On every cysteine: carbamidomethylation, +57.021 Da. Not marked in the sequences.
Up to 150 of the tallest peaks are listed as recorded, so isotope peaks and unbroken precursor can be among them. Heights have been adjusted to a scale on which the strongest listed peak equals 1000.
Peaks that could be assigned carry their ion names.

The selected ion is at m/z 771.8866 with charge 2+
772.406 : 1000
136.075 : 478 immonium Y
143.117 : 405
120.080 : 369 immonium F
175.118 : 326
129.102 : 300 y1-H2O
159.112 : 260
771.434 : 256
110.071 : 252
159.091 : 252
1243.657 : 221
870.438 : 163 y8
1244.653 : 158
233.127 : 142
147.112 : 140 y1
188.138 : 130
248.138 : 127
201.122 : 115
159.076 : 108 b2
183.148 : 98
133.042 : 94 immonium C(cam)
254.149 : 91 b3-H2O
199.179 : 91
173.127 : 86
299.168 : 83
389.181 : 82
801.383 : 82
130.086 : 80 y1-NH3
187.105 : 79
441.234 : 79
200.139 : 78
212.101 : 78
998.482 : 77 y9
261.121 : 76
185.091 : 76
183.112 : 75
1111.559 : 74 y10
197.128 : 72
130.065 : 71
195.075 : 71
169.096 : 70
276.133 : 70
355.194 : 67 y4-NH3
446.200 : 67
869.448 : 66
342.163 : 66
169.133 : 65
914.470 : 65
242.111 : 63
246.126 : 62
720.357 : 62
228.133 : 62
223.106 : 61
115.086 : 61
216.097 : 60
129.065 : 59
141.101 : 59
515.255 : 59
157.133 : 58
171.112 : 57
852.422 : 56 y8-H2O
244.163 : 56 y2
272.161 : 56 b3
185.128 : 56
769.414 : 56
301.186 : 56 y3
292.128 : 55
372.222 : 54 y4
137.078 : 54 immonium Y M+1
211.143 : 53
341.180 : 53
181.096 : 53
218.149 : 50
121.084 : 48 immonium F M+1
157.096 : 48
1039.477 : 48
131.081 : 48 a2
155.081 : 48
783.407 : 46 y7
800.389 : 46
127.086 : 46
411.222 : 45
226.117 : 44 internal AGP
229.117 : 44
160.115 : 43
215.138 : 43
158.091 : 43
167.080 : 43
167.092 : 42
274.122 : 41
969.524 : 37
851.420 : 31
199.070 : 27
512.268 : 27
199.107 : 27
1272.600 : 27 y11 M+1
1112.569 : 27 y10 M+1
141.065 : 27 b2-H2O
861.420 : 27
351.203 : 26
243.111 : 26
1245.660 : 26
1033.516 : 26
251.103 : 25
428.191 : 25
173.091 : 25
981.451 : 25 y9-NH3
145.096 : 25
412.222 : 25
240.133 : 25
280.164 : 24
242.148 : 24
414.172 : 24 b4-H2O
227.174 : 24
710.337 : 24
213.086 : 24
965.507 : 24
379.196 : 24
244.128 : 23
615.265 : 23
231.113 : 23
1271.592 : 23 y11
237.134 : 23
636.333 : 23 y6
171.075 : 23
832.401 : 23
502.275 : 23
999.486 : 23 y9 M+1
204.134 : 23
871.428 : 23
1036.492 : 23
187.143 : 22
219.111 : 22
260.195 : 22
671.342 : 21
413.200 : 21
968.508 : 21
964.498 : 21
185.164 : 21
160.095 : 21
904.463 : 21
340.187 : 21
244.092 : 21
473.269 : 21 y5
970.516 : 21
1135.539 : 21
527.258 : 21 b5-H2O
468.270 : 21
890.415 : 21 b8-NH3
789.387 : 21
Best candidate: SALCLQSFYTAGPK, probability 0.99
Modified residues: only the fixed ones | Formula: C69H107N17O21S | Bond coverage: 12 of 13 | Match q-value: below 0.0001 | Measured neutral mass: 1541.759 Da | Residues the ladder does not order: S1-A2

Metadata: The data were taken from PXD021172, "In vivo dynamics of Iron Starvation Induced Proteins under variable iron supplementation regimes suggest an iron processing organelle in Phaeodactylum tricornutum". The origin of the sample is Phaeodactylum tricornutum. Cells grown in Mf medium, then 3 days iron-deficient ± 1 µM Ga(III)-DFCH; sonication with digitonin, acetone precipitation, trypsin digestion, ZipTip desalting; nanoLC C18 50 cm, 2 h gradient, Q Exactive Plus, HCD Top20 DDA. Experimental condition: material: cells. Proteins were proteolysed with trypsin. Acquired on Q Exactive Plus.